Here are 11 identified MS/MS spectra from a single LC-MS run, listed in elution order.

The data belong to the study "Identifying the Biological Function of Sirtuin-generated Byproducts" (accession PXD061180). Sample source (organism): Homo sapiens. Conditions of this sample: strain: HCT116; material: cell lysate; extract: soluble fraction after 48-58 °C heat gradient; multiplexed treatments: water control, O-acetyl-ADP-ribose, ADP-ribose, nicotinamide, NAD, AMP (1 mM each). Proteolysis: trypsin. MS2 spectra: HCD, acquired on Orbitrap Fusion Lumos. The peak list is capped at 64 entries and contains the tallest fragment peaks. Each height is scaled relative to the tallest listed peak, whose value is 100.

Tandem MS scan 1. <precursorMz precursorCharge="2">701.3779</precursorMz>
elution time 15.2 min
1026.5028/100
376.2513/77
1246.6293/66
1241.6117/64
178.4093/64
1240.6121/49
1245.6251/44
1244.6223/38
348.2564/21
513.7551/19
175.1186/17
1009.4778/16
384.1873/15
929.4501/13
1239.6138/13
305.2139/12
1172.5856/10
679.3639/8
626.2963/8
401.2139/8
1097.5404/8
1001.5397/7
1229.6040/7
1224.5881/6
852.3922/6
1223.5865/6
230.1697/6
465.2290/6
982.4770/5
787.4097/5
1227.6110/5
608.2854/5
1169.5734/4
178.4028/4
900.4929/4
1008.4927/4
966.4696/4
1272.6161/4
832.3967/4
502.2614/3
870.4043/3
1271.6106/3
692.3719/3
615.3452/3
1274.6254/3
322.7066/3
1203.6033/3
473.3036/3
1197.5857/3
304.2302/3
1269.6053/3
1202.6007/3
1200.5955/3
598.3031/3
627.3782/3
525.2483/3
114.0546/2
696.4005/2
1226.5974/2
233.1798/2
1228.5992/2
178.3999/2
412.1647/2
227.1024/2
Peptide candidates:
* (tmtpro)-APPGC(cam)LTPER	near certain
Annotated peaks:
1026.5028/100 y9
376.2513/77 b1
1246.6293/66 ?
1241.6117/64 ?
178.4093/64 ?
1240.6121/49 ?
1245.6251/44 ?
1244.6223/38 ?
348.2564/21 a1
513.7551/19 y9(2+)
175.1186/17 y1
1009.4778/16 y9-NH3
384.1873/15 y3-NH3
929.4501/13 y8
1239.6138/13 ?
305.2139/12 whole tag
1172.5856/10 ?
679.3639/8 ?
626.2963/8 int. PPGC(cam)LT
401.2139/8 y3
1097.5404/8 ?
1001.5397/7 b7
1229.6040/7 ?
1224.5881/6 ?
852.3922/6 ?
1223.5865/6 ?
230.1697/6 ?
465.2290/6 y8(2+)
982.4770/5 ?
787.4097/5 b5
1227.6110/5 ?
608.2854/5 ?
1169.5734/4 ?
178.4028/4 ?
900.4929/4 b6
1008.4927/4 y9-H2O
966.4696/4 ?
1272.6161/4 ?
832.3967/4 y7
502.2614/3 y4
870.4043/3 ?
1271.6106/3 ?
692.3719/3 p-H2O(2+)
615.3452/3 y5
1274.6254/3 ?
322.7066/3 ?
1203.6033/3 ?
473.3036/3 b2
1197.5857/3 ?
304.2302/3 ?
1269.6053/3 ?
1202.6007/3 ?
1200.5955/3 ?
598.3031/3 ?
627.3782/3 b4
525.2483/3 int. PPGC(cam)L
114.0546/2 ?
696.4005/2 ?
1226.5974/2 ?
233.1798/2 ?
1228.5992/2 ?
178.3999/2 ?
412.1647/2 int. PPGC(cam)
227.1024/2 ?

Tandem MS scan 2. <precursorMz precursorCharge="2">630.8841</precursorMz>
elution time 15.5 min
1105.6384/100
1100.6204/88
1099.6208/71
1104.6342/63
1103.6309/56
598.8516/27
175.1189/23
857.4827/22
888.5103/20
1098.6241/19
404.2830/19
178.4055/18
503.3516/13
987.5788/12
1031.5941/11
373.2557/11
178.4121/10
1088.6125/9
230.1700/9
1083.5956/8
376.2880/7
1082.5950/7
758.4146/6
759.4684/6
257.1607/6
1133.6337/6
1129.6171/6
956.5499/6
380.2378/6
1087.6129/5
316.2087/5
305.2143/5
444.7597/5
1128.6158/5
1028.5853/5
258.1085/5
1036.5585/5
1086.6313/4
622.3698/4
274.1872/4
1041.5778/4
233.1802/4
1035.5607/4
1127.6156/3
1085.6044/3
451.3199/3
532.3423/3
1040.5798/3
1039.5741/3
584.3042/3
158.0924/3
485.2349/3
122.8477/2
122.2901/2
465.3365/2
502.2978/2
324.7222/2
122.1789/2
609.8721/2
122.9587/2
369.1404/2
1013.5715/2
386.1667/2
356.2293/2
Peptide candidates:
* (tmtpro)-VVQQEVVR	near certain
Annotated peaks:
1105.6384/100 ?
1100.6204/88 ?
1099.6208/71 ?
1104.6342/63 ?
1103.6309/56 ?
598.8516/27 ?
175.1189/23 y1
857.4827/22 y7
888.5103/20 b5
1098.6241/19 ?
404.2830/19 b1
178.4055/18 ?
503.3516/13 b2
987.5788/12 b6
1031.5941/11 ?
373.2557/11 y3
178.4121/10 ?
1088.6125/9 ?
230.1700/9 ?
1083.5956/8 ?
376.2880/7 a1
1082.5950/7 ?
758.4146/6 y6
759.4684/6 b4
257.1607/6 y2-NH3
1133.6337/6 ?
1129.6171/6 ?
956.5499/6 ?
380.2378/6 ?
1087.6129/5 ?
316.2087/5 ?
305.2143/5 whole tag
444.7597/5 ?
1128.6158/5 ?
1028.5853/5 ?
258.1085/5 ?
1036.5585/5 ?
1086.6313/4 ?
622.3698/4 p-NH3(2+)
274.1872/4 y2
1041.5778/4 ?
233.1802/4 ?
1035.5607/4 ?
1127.6156/3 ?
1085.6044/3 ?
451.3199/3 ?
532.3423/3 ?
1040.5798/3 ?
1039.5741/3 ?
584.3042/3 ?
158.0924/3 y1-NH3
485.2349/3 int. VQQE
122.8477/2 ?
122.2901/2 ?
465.3365/2 ?
502.2978/2 y4
324.7222/2 ?
122.1789/2 ?
609.8721/2 ?
122.9587/2 ?
369.1404/2 ?
1013.5715/2 ?
386.1667/2 int. QQE
356.2293/2 y3-NH3

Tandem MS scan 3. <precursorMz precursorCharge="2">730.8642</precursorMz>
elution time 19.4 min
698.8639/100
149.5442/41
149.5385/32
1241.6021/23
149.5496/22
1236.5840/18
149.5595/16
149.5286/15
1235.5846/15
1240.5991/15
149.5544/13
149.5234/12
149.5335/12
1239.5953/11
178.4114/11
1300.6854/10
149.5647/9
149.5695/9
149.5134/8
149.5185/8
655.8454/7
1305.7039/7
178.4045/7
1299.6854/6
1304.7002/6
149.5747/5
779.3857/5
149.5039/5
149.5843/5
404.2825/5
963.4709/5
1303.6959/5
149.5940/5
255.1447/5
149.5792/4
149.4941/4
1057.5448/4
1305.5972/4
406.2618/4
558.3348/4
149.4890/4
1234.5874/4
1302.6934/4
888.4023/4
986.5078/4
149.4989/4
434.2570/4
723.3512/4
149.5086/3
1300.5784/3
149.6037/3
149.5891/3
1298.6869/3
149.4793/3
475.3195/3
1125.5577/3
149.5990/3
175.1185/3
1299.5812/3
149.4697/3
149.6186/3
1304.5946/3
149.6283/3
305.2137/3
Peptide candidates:
* (tmtpro)-EM(ox)TTC(cam)VFPR	very likely
Annotated peaks:
698.8639/100 p-CH4SO(2+)
149.5442/41 ?
149.5385/32 ?
1241.6021/23 ?
149.5496/22 ?
1236.5840/18 ?
149.5595/16 ?
149.5286/15 ?
1235.5846/15 ?
1240.5991/15 ?
149.5544/13 ?
149.5234/12 ?
149.5335/12 ?
1239.5953/11 ?
178.4114/11 ?
1300.6854/10 ?
149.5647/9 ?
149.5695/9 ?
149.5134/8 ?
149.5185/8 ?
655.8454/7 ?
1305.7039/7 ?
178.4045/7 ?
1299.6854/6 ?
1304.7002/6 ?
149.5747/5 ?
779.3857/5 y6
149.5039/5 ?
149.5843/5 ?
404.2825/5 ?
963.4709/5 y8-CH4SO
1303.6959/5 ?
149.5940/5 ?
255.1447/5 y2-NH3
149.5792/4 ?
149.4941/4 ?
1057.5448/4 ?
1305.5972/4 ?
406.2618/4 a1
558.3348/4 ?
149.4890/4 ?
1234.5874/4 ?
1302.6934/4 ?
888.4023/4 ?
986.5078/4 ?
149.4989/4 ?
434.2570/4 b1
723.3512/4 ?
149.5086/3 ?
1300.5784/3 ?
149.6037/3 ?
149.5891/3 ?
1298.6869/3 ?
149.4793/3 ?
475.3195/3 ?
1125.5577/3 b7-CH4SO
149.5990/3 ?
175.1185/3 y1
1299.5812/3 ?
149.4697/3 ?
149.6186/3 ?
1304.5946/3 ?
149.6283/3 ?
305.2137/3 whole tag

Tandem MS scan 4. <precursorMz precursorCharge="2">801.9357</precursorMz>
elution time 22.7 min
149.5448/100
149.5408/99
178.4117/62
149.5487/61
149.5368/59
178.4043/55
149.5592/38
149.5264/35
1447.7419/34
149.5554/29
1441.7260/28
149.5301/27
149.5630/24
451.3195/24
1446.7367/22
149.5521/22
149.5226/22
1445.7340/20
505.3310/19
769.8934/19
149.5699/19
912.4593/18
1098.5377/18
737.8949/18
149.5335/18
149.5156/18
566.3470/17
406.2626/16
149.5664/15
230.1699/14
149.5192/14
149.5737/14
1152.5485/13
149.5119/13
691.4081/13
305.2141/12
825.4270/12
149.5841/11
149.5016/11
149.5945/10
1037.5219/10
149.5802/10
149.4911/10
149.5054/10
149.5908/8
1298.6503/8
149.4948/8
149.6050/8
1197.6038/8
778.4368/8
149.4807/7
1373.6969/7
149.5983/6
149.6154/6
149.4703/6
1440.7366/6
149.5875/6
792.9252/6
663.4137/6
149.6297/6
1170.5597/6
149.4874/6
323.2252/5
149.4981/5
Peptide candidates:
* (tmtpro)-TVWSSGDDK(tmtpro)	very likely
Annotated peaks:
149.5448/100 ?
149.5408/99 ?
178.4117/62 ?
149.5487/61 ?
149.5368/59 ?
178.4043/55 ?
149.5592/38 ?
149.5264/35 ?
1447.7419/34 ?
149.5554/29 ?
1441.7260/28 ?
149.5301/27 ?
149.5630/24 ?
451.3195/24 y1
1446.7367/22 ?
149.5521/22 ?
149.5226/22 ?
1445.7340/20 ?
505.3310/19 b2
769.8934/19 ?
149.5699/19 ?
912.4593/18 y6
1098.5377/18 y7
737.8949/18 ?
149.5335/18 ?
149.5156/18 ?
566.3470/17 y2
406.2626/16 b1
149.5664/15 ?
230.1699/14 ?
149.5192/14 ?
149.5737/14 ?
1152.5485/13 b8
149.5119/13 ?
691.4081/13 b3
305.2141/12 whole tag
825.4270/12 y5
149.5841/11 ?
149.5016/11 ?
149.5945/10 ?
1037.5219/10 b7
149.5802/10 ?
149.4911/10 ?
149.5054/10 ?
149.5908/8 ?
1298.6503/8 ?
149.4948/8 ?
149.6050/8 ?
1197.6038/8 y8
778.4368/8 b4
149.4807/7 ?
1373.6969/7 ?
149.5983/6 ?
149.6154/6 ?
149.4703/6 ?
1440.7366/6 ?
149.5875/6 ?
792.9252/6 p-H2O(2+)
663.4137/6 a3
149.6297/6 ?
1170.5597/6 ?
149.4874/6 ?
323.2252/5 ?
149.4981/5 ?

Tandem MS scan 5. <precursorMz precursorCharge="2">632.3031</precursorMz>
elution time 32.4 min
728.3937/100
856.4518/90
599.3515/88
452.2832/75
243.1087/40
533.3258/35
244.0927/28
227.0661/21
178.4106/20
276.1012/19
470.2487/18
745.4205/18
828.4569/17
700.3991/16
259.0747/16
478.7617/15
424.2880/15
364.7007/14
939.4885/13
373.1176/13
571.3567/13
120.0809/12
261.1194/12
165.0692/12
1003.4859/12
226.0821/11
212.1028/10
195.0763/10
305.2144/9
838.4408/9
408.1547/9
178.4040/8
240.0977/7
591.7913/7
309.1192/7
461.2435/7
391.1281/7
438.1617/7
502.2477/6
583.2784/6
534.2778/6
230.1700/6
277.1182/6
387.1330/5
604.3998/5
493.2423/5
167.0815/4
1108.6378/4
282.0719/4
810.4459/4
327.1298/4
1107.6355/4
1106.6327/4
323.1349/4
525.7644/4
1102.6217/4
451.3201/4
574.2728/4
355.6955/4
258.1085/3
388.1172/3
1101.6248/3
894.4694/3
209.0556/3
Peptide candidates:
* (tmtpro)-FFEQM(ox)QN	near certain
Annotated peaks:
728.3937/100 b3
856.4518/90 b4
599.3515/88 b2
452.2832/75 b1
243.1087/40 y2-H2O
533.3258/35 ?
244.0927/28 y2-NH3
227.0661/21 ?
178.4106/20 ?
276.1012/19 int. QM(ox)
470.2487/18 ?
745.4205/18 ?
828.4569/17 a4
700.3991/16 a3
259.0747/16 ?
478.7617/15 ?
424.2880/15 a1
364.7007/14 ?
939.4885/13 b5-CH4SO
373.1176/13 ?
571.3567/13 a2
120.0809/12 immonium F
261.1194/12 y2
165.0692/12 ?
1003.4859/12 b5
226.0821/11 ?
212.1028/10 ?
195.0763/10 ?
305.2144/9 whole tag
838.4408/9 b4-H2O
408.1547/9 y3
178.4040/8 ?
240.0977/7 int. EQ-H2O
591.7913/7 ?
309.1192/7 ?
461.2435/7 ?
391.1281/7 y3-NH3
438.1617/7 ?
502.2477/6 ?
583.2784/6 ?
534.2778/6 ?
230.1700/6 ?
277.1182/6 int. FE
387.1330/5 ?
604.3998/5 ?
493.2423/5 ?
167.0815/4 ?
1108.6378/4 ?
282.0719/4 ?
810.4459/4 ?
327.1298/4 ?
1107.6355/4 ?
1106.6327/4 ?
323.1349/4 ?
525.7644/4 ?
1102.6217/4 ?
451.3201/4 ?
574.2728/4 ?
355.6955/4 ?
258.1085/3 int. EQ
388.1172/3 ?
1101.6248/3 ?
894.4694/3 ?
209.0556/3 ?

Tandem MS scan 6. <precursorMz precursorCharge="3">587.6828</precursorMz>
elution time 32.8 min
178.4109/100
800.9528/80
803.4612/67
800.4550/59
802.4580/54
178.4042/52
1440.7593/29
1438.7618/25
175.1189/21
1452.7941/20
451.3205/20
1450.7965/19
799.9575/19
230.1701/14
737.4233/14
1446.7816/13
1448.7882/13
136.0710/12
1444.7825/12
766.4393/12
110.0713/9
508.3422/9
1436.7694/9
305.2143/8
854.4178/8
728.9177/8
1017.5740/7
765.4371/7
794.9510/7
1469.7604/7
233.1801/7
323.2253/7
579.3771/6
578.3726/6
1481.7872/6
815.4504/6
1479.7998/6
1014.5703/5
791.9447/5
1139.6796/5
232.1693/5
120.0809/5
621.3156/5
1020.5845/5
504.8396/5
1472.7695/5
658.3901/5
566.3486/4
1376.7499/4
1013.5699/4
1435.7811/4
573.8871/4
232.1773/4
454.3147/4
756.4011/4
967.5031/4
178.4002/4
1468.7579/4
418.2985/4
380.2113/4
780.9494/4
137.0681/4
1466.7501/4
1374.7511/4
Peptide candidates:
* (tmtpro)-GK(tmtpro)ITFC(cam)TGIR	very likely
Annotated peaks:
178.4109/100 ?
800.9528/80 ?
803.4612/67 ?
800.4550/59 ?
802.4580/54 ?
178.4042/52 ?
1440.7593/29 ?
1438.7618/25 ?
175.1189/21 y1
1452.7941/20 ?
451.3205/20 ?
1450.7965/19 ?
799.9575/19 ?
230.1701/14 ?
737.4233/14 b8(2+)
1446.7816/13 ?
1448.7882/13 ?
136.0710/12 ?
1444.7825/12 ?
766.4393/12 ?
110.0713/9 ?
508.3422/9 ?
1436.7694/9 ?
305.2143/8 whole tag
854.4178/8 y7
728.9177/8 ?
1017.5740/7 ?
765.4371/7 ?
794.9510/7 ?
1469.7604/7 ?
233.1801/7 ?
323.2253/7 ?
579.3771/6 ?
578.3726/6 b5(2+)
1481.7872/6 ?
815.4504/6 ?
1479.7998/6 ?
1014.5703/5 ?
791.9447/5 ?
1139.6796/5 ?
232.1693/5 ?
120.0809/5 immonium F
621.3156/5 ?
1020.5845/5 ?
504.8396/5 b4(2+)
1472.7695/5 ?
658.3901/5 b6(2+)
566.3486/4 ?
1376.7499/4 ?
1013.5699/4 ?
1435.7811/4 ?
573.8871/4 ?
232.1773/4 ?
454.3147/4 b3(2+)
756.4011/4 ?
967.5031/4 y8
178.4002/4 ?
1468.7579/4 ?
418.2985/4 ?
380.2113/4 ?
780.9494/4 ?
137.0681/4 ?
1466.7501/4 ?
1374.7511/4 ?

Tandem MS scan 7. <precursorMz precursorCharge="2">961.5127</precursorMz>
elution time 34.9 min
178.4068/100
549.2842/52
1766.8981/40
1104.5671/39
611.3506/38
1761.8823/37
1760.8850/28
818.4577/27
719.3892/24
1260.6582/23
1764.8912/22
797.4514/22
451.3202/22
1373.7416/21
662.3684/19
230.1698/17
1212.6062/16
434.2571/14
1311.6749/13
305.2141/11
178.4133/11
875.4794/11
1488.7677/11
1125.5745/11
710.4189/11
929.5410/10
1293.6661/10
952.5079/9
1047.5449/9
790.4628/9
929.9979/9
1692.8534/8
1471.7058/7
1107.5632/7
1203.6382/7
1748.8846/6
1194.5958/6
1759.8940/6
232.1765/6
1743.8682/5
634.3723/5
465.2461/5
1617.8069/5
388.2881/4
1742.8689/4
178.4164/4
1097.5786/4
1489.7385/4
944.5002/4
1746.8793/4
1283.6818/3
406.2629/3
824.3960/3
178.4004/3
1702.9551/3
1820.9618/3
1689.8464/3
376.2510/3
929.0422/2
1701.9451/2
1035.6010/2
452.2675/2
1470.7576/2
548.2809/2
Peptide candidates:
* (tmtpro)-EDIGVGSYSVC(cam)K(tmtpro)	near certain
Annotated peaks:
178.4068/100 ?
549.2842/52 b2
1766.8981/40 ?
1104.5671/39 y7
611.3506/38 y2
1761.8823/37 ?
1760.8850/28 ?
818.4577/27 b5
719.3892/24 b4
1260.6582/23 y9
1764.8912/22 ?
797.4514/22 y4
451.3202/22 y1
1373.7416/21 y10
662.3684/19 b3
230.1698/17 ?
1212.6062/16 b9
434.2571/14 b1
1311.6749/13 b10
305.2141/11 whole tag
178.4133/11 ?
875.4794/11 b6
1488.7677/11 y11
1125.5745/11 b8
710.4189/11 y3
929.5410/10 ?
1293.6661/10 b10-H2O
952.5079/9 p-H2O(2+)
1047.5449/9 y6
790.4628/9 a5
929.9979/9 ?
1692.8534/8 ?
1471.7058/7 b11
1107.5632/7 b8-H2O
1203.6382/7 y8
1748.8846/6 ?
1194.5958/6 b9-H2O
1759.8940/6 ?
232.1765/6 ?
1743.8682/5 ?
634.3723/5 a3
465.2461/5 ?
1617.8069/5 ?
388.2881/4 ?
1742.8689/4 ?
178.4164/4 ?
1097.5786/4 a8
1489.7385/4 ?
944.5002/4 b7-H2O
1746.8793/4 ?
1283.6818/3 a10
406.2629/3 a1
824.3960/3 ?
178.4004/3 ?
1702.9551/3 ?
1820.9618/3 ?
1689.8464/3 ?
376.2510/3 ?
929.0422/2 ?
1701.9451/2 ?
1035.6010/2 ?
452.2675/2 ?
1470.7576/2 y11-H2O
548.2809/2 ?

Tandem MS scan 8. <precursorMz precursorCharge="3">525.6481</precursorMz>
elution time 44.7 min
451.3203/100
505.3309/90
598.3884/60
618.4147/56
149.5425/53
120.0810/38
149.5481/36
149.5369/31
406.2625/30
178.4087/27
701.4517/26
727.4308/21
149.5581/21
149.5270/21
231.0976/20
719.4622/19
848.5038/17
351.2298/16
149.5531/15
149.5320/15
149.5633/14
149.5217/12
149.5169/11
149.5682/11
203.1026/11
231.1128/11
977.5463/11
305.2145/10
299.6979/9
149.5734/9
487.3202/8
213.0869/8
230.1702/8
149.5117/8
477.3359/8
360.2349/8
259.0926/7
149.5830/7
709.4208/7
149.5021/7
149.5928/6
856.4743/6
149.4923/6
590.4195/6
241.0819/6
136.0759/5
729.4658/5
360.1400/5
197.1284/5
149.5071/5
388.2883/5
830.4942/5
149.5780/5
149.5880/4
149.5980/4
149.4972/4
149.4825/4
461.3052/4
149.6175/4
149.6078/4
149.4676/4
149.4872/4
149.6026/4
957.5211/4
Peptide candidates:
* (tmtpro)-TVITEEFK(tmtpro)	near certain
Annotated peaks:
451.3203/100 y1
505.3309/90 b2
598.3884/60 y2
618.4147/56 b3
149.5425/53 ?
120.0810/38 immonium F
149.5481/36 ?
149.5369/31 ?
406.2625/30 b1
178.4087/27 ?
701.4517/26 b4-H2O
727.4308/21 y3
149.5581/21 ?
149.5270/21 ?
231.0976/20 int. TE
719.4622/19 b4
848.5038/17 b5
351.2298/16 ?
149.5531/15 ?
149.5320/15 ?
149.5633/14 ?
149.5217/12 ?
149.5169/11 ?
149.5682/11 ?
203.1026/11 int. TE-CO
231.1128/11 ?
977.5463/11 b6
305.2145/10 whole tag
299.6979/9 y2(2+)
149.5734/9 ?
487.3202/8 b2-H2O
213.0869/8 int. TE-H2O
230.1702/8 ?
149.5117/8 ?
477.3359/8 a2
360.2349/8 ?
259.0926/7 int. EE
149.5830/7 ?
709.4208/7 y3-H2O
149.5021/7 ?
149.5928/6 ?
856.4743/6 y4
149.4923/6 ?
590.4195/6 a3
241.0819/6 int. EE-H2O
136.0759/5 ?
729.4658/5 ?
360.1400/5 int. TEE
197.1284/5 ?
149.5071/5 ?
388.2883/5 ?
830.4942/5 b5-H2O
149.5780/5 ?
149.5880/4 ?
149.5980/4 ?
149.4972/4 ?
149.4825/4 ?
461.3052/4 ?
149.6175/4 ?
149.6078/4 ?
149.4676/4 ?
149.4872/4 ?
149.6026/4 ?
957.5211/4 y5

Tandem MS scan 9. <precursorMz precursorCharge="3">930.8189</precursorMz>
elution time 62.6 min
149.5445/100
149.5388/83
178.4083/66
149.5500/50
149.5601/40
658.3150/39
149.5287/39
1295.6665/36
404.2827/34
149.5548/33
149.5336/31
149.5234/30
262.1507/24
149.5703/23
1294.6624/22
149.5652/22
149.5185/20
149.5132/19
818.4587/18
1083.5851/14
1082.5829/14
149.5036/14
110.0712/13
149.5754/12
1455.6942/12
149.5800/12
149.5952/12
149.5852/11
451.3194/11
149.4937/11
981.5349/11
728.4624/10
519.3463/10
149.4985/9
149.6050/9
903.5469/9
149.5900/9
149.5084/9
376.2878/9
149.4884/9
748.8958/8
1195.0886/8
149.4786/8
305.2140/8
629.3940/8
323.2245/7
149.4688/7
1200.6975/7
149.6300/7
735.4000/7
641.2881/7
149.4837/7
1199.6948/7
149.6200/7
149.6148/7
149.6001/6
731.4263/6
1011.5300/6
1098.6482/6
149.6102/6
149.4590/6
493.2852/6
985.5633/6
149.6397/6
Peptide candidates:
* (tmtpro)-VPAGVQELTHC(cam)PDTPLLPPSDSR	near certain
Annotated peaks:
149.5445/100 ?
149.5388/83 ?
178.4083/66 ?
149.5500/50 ?
149.5601/40 ?
658.3150/39 y6
149.5287/39 ?
1295.6665/36 ?
404.2827/34 b1
149.5548/33 ?
149.5336/31 ?
149.5234/30 ?
262.1507/24 y2
149.5703/23 ?
1294.6624/22 y12
149.5652/22 ?
149.5185/20 ?
149.5132/19 ?
818.4587/18 ?
1083.5851/14 y10 M+1
1082.5829/14 y10
149.5036/14 ?
110.0712/13 immonium H
149.5754/12 ?
1455.6942/12 ?
149.5800/12 ?
149.5952/12 ?
149.5852/11 ?
451.3194/11 ?
149.4937/11 ?
981.5349/11 y9
728.4624/10 b5
519.3463/10 ?
149.4985/9 ?
149.6050/9 ?
903.5469/9 ?
149.5900/9 ?
149.5084/9 ?
376.2878/9 a1
149.4884/9 ?
748.8958/8 b11(2+)
1195.0886/8 ?
149.4786/8 ?
305.2140/8 whole tag
629.3940/8 b4
323.2245/7 ?
149.4688/7 ?
1200.6975/7 b9 M+1
149.6300/7 ?
735.4000/7 ?
641.2881/7 y6-NH3
149.4837/7 ?
1199.6948/7 b9
149.6200/7 ?
149.6148/7 ?
149.6001/6 ?
731.4263/6 ?
1011.5300/6 ?
1098.6482/6 b8
149.6102/6 ?
149.4590/6 ?
493.2852/6 ?
985.5633/6 b7
149.6397/6 ?

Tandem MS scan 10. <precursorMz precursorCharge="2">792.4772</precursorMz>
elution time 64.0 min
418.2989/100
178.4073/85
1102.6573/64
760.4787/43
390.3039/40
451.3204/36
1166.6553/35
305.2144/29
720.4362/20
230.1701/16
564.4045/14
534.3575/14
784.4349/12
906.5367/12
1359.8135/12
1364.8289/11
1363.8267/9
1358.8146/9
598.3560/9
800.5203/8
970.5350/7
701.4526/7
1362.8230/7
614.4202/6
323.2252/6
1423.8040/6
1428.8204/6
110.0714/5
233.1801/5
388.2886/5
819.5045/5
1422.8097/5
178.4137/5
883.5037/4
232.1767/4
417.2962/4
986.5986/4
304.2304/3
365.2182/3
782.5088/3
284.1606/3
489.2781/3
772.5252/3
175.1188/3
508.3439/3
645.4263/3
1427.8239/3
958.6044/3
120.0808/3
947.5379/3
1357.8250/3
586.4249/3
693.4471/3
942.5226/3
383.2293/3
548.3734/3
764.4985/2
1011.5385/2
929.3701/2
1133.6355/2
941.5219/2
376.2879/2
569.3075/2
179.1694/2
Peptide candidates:
* (tmtpro)-IPVSVWM(ox)K(tmtpro)	near certain
Annotated peaks:
418.2989/100 b1
178.4073/85 ?
1102.6573/64 y7-CH4SO
760.4787/43 p-CH4SO(2+)
390.3039/40 a1
451.3204/36 y1
1166.6553/35 y7
305.2144/29 whole tag
720.4362/20 y3-CH4SO
230.1701/16 ?
564.4045/14 ?
534.3575/14 y2-CH4SO
784.4349/12 y3
906.5367/12 y5-CH4SO
1359.8135/12 ?
1364.8289/11 ?
1363.8267/9 ?
1358.8146/9 ?
598.3560/9 y2
800.5203/8 b5
970.5350/7 y5
701.4526/7 b4
1362.8230/7 ?
614.4202/6 b3
323.2252/6 ?
1423.8040/6 ?
1428.8204/6 ?
110.0714/5 ?
233.1801/5 ?
388.2886/5 ?
819.5045/5 y4-CH4SO
1422.8097/5 ?
178.4137/5 ?
883.5037/4 y4
232.1767/4 ?
417.2962/4 ?
986.5986/4 b6
304.2304/3 ?
365.2182/3 ?
782.5088/3 b5-H2O
284.1606/3 int. PVS
489.2781/3 ?
772.5252/3 a5
175.1188/3 ?
508.3439/3 ?
645.4263/3 ?
1427.8239/3 ?
958.6044/3 a6
120.0808/3 ?
947.5379/3 ?
1357.8250/3 ?
586.4249/3 a3
693.4471/3 ?
942.5226/3 ?
383.2293/3 int. PVSV
548.3734/3 ?
764.4985/2 ?
1011.5385/2 ?
929.3701/2 ?
1133.6355/2 b7
941.5219/2 ?
376.2879/2 ?
569.3075/2 int. PVSVW
179.1694/2 ?

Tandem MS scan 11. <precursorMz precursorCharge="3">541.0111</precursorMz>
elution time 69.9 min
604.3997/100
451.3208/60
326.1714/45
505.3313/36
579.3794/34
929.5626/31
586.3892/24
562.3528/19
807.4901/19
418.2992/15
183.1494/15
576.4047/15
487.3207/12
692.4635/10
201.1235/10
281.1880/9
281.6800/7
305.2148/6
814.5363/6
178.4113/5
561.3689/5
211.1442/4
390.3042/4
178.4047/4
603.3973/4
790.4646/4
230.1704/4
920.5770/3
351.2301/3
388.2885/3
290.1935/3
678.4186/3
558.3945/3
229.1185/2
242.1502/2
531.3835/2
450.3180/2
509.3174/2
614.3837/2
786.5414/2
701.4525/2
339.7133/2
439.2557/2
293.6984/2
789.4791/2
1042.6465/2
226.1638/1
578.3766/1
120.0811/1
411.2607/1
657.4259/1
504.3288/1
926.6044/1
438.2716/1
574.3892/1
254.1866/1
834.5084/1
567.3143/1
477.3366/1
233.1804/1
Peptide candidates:
* (tmtpro)-ISVPIDLQK(tmtpro)	near certain
Annotated peaks:
604.3997/100 b3
451.3208/60 y1
326.1714/45 int. PID
505.3313/36 b2
579.3794/34 y2
929.5626/31 b6
586.3892/24 b3-H2O
562.3528/19 y2-NH3
807.4901/19 y4
418.2992/15 b1
183.1494/15 int. PI-CO
576.4047/15 a3
487.3207/12 b2-H2O
692.4635/10 y3
201.1235/10 int. ID-CO
281.1880/9 ?
281.6800/7 y2-NH3(2+)
305.2148/6 whole tag
814.5363/6 b5
178.4113/5 ?
561.3689/5 y2-H2O
211.1442/4 int. PI
390.3042/4 a1
178.4047/4 ?
603.3973/4 ?
790.4646/4 y4-NH3
230.1704/4 ?
920.5770/3 y5
351.2301/3 ?
388.2885/3 ?
290.1935/3 y2(2+)
678.4186/3 ?
558.3945/3 ?
229.1185/2 int. ID
242.1502/2 int. LQ
531.3835/2 ?
450.3180/2 ?
509.3174/2 y6(2+)
614.3837/2 ?
786.5414/2 a5
701.4525/2 b4
339.7133/2 ?
439.2557/2 int. PIDL
293.6984/2 ?
789.4791/2 y4-H2O
1042.6465/2 b7
226.1638/1 y1(2+)
578.3766/1 ?
120.0811/1 ?
411.2607/1 ?
657.4259/1 ?
504.3288/1 ?
926.6044/1 ?
438.2716/1 ?
574.3892/1 ?
254.1866/1 ?
834.5084/1 ?
567.3143/1 int. PIDLQ
477.3366/1 a2
233.1804/1 ?